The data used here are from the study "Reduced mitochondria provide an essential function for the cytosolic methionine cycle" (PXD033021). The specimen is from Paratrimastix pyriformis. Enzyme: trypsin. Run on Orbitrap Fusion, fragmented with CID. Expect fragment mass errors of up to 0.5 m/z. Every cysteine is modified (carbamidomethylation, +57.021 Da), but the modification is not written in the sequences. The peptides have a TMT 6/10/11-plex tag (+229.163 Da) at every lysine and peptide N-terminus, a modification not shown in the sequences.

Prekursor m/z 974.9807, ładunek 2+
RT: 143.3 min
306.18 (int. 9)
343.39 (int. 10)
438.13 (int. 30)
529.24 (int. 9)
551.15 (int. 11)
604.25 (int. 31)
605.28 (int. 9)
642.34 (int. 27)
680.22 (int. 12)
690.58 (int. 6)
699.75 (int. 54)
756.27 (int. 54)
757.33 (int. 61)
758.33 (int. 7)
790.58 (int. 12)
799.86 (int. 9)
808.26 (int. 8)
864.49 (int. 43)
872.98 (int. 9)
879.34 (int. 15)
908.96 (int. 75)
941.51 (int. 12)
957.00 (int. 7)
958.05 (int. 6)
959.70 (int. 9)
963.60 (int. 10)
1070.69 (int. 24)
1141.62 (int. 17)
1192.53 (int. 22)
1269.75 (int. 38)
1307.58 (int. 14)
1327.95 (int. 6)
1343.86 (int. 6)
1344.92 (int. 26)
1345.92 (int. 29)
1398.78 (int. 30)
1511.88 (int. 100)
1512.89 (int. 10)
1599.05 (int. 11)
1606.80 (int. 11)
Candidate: IWLDPSEAQEISM[Oxidation]AN
Confidence in the match: firm
Mods: oxidation on M13
Molecular formula: C82[13C]4H134N19[15N]O29S
Explained intensity: 54%
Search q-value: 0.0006
Source protein: Ribosomal protein L19 (PAPYR_10548, A0ABQ8U7J0)
Measured neutral mass: 1947.947 Da
Termini: one end was not made by the enzyme
Explained peaks: 343.39: b(1), 438.13: y(4), 529.24: b(2), 551.15: y(5), 642.34: b(3), 680.22: y(6), 757.33: b(4), 758.33: b(4) isotope, 808.26: y(7), 879.34: y(8), 941.51: b(6), 1070.69: b(7), 1141.62: b(8), 1192.53: y(11), 1269.75: b(9), 1307.58: y(12), 1398.78: b(10), 1511.88: b(11), 1512.89: b(11) isotope, 1599.05: b(12), 1606.80: y(14)